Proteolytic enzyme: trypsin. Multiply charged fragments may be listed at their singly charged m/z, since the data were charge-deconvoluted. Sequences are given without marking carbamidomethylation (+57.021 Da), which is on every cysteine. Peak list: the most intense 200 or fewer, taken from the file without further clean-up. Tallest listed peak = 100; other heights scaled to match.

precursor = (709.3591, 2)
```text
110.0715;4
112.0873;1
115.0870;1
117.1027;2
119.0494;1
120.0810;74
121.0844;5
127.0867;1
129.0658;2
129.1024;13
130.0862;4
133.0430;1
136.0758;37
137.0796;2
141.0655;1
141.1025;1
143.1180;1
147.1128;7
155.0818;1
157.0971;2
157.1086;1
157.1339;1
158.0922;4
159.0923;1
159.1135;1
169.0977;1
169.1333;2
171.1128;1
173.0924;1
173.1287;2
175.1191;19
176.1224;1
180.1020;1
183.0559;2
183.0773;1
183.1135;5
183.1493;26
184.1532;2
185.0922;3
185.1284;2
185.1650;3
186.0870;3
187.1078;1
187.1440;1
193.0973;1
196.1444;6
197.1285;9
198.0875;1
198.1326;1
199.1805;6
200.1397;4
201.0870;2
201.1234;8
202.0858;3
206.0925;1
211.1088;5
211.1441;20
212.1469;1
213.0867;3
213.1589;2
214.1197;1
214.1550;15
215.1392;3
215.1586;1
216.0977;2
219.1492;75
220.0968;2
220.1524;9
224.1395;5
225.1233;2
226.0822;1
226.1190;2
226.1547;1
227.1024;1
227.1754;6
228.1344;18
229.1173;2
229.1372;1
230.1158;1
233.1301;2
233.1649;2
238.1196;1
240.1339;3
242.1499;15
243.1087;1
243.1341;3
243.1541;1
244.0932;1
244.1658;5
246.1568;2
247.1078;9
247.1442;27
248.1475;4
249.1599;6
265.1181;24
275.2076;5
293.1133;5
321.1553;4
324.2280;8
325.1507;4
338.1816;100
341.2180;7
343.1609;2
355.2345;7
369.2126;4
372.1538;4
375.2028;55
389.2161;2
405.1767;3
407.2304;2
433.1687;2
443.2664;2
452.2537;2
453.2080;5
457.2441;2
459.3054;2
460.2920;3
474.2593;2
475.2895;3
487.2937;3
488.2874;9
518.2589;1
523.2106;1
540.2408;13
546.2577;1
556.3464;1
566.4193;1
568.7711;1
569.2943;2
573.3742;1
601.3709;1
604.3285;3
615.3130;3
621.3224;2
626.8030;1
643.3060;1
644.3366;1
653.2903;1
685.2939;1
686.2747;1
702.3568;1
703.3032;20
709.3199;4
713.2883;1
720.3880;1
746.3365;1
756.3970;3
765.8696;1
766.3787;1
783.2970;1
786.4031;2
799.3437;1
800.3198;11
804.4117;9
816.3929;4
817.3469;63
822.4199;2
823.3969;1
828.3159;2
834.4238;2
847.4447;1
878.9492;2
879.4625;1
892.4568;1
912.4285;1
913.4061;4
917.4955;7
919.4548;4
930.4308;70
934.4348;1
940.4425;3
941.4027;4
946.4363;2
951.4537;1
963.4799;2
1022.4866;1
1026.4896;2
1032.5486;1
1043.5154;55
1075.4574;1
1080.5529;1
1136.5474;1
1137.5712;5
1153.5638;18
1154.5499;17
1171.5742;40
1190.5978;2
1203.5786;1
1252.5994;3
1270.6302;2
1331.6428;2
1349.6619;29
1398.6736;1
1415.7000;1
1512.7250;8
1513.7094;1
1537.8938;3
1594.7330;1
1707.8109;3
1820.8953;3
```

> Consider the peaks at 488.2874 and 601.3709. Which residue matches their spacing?
Gap: 113.0835 | Match: leucine or isoleucine (L/I) | Residue mass: 113.0841

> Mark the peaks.
y1 175.1191, y2 338.1816, y3 453.2080, y4 540.2408, y5 703.3032, y6 817.3469, y7 930.4308, y8 1043.5154, y9 1171.5742, y10 1270.6302, b2 247.1442, b3 375.2028, b4 488.2874, b5 601.3709, y1-H2O 157.1086, y1-NH3 158.0922, y2-NH3 321.1553, y4-NH3 523.2106, y5-H2O 685.2939, y5-NH3 686.2747, y6-H2O 799.3437, y6-NH3 800.3198, y7-H2O 912.4285, y7-NH3 913.4061, y8-NH3 1026.4896, y9-H2O 1153.5638, y9-NH3 1154.5499, a2 219.1492, a4 460.2920, a5 573.3742, int LL-CO 199.1805, int VQ-CO 200.1397, int QL-CO 214.1550, int LL 227.1754, int VQ 228.1344, int QL 242.1499, int VQL 341.2180, int QLL 355.2345, immonium R-NH3 112.0873, immonium F 120.0810, immonium Y 136.0758, immonium F isotope 121.0844, immonium Y isotope 137.0796, y1 isotope 176.1224, int QL-CO isotope 215.1586, a2 isotope 220.1524, int VQ isotope 229.1372, int QL isotope 243.1541, b2 isotope 248.1475

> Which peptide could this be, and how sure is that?
FVQLLNYSDYR
How sure: confident, 99%

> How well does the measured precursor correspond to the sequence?
The calculated m/z is 709.3592, so the error is -0.1 ppm.

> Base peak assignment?
The signal at m/z 338.1816 corresponds to y2, namely the last 2 residues (YR), charge 1+.